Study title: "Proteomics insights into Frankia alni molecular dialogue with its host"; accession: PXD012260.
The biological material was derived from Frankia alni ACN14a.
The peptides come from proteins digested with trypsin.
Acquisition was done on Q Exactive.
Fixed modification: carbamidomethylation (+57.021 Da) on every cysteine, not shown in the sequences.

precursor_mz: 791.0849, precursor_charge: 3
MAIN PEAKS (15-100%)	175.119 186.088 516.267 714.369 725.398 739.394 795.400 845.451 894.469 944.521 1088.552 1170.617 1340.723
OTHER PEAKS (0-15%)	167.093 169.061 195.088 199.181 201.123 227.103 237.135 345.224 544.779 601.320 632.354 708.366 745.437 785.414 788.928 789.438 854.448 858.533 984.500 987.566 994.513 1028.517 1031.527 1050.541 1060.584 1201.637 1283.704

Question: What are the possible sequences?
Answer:
* LLAERFDVPELGHVSSFEAVR | 99%

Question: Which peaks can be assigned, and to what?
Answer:
y1+ 175.12
y3+ 345.22
y6+ 708.37
y7+ 795.40
y8+ 894.47
y9+ 1031.53
y9++ 516.27
y10+ 1088.55
y10++ 544.78
y11+ 1201.64
y11++ 601.32
y13++ 714.37
b7+ 845.45
b8+ 944.52
b10+ 1170.62
b11+ 1283.70
b12+ 1340.72
b13++ 739.39
b14++ 788.93
y18-H2O++ 1028.52
a2+ 199.18
precursor-NH3+++ 785.41
GH-CO internal 167.09
GH internal 195.09
PE internal 227.10
HV internal 237.14

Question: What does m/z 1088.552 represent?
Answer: The ion at m/z 1088.552 is y10+, corresponding to the last 10 residues (GHVSSFEAVR), charge 1+.